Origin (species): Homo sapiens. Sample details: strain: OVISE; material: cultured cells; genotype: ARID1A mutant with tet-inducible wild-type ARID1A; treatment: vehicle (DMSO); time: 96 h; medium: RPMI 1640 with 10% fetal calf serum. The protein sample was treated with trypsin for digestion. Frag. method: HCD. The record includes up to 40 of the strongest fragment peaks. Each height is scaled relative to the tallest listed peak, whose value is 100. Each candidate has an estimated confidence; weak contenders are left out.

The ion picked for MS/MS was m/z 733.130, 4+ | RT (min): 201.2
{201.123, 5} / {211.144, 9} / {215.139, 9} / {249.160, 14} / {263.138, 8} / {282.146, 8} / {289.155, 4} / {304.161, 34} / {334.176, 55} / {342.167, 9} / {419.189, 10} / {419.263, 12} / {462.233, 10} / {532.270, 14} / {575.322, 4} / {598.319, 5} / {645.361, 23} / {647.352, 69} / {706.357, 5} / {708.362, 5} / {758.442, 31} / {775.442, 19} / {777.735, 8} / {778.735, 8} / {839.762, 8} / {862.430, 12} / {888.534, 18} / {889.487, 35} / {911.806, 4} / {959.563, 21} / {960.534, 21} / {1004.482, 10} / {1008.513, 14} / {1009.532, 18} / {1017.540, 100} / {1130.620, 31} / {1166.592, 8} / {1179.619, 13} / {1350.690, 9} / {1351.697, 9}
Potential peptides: {"TPTIANPILHFSC(cam)MDASLAIKPVFER with an M+1 precursor": 0.75, "TPTIAN(deam)PILHFSC(cam)MDASLAIKPVFER": 0.10}
Species: Homo sapiens | Neutral mass: 2928.491 Da (M+1 peak)
Ions assigned (first sequence): 647.352 = y5; 304.161 = y2; 959.563 = y8; 775.442 = y6; 888.534 = y7; 862.430 = y15 2+; 1004.482 = y17 2+; 282.146 = b3-H2O; 777.735 = y20 3+; 598.319 = b6
Probably mixed in: IGYLGAMLLLDER [z=2] - 334.176 = b3; 419.189 = y3; 532.270 = y4; 575.322 = b6; 645.361 = y5; 706.357 = b7; 758.442 = y6; 889.487 = y7; 1017.540 = y9; 1130.620 = y10